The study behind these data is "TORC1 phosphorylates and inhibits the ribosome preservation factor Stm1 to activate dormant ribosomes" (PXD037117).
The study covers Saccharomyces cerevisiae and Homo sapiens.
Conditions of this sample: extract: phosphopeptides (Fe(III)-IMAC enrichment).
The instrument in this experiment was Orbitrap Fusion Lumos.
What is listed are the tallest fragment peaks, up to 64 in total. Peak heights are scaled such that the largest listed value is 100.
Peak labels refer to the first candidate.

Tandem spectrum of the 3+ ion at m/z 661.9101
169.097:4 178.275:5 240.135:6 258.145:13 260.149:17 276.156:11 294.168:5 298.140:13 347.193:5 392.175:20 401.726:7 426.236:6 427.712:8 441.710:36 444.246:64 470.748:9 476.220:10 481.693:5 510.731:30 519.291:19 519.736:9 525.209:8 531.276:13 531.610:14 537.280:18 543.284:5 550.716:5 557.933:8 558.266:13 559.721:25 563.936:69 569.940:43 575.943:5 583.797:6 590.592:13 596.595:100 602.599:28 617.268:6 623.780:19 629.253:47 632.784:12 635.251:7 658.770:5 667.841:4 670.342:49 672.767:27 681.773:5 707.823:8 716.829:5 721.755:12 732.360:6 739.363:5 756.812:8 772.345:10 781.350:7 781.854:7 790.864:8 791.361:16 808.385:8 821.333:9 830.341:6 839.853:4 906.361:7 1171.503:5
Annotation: 276.156 = y(2), 347.193 = y(3), 444.246 = y(4), 670.342 = y(6), 294.168 = b(2), 617.268 = b(4), 258.145 = y(2)-H2O, 426.236 = y(4)-H2O, 739.363 = y(7)-H3PO4, 906.361 = y(8)-H3PO4, 635.251 = y(11)-H3PO4 2+, 519.291 = b(4)-H3PO4, 260.149 = b(4)-H3PO4 2+, 392.175 = b(6)-H3PO4 2+, 441.710 = b(7)-H3PO4 2+, 481.693 = b(7)-H2O 2+, 525.209 = b(8)-H3PO4 2+, 721.755 = b(11)-H3PO4 2+, 629.253 = parent-H3PO4 3+, 298.140 = int EPA
Sequences that fit:
- HRRS[Phospho]PS[Phospho]VS[Phospho]S[Phospho]PEPAEK - very strong
Molecular formula: C69H118N24O36P4
Calculated mass: 1982.7091 Da
Matched intensity: 36%
Cleavages seen: 6 of 14
Residues the ladder does not order: H1-R2, R3-S4, P5-S9, P10-E11, E14-K15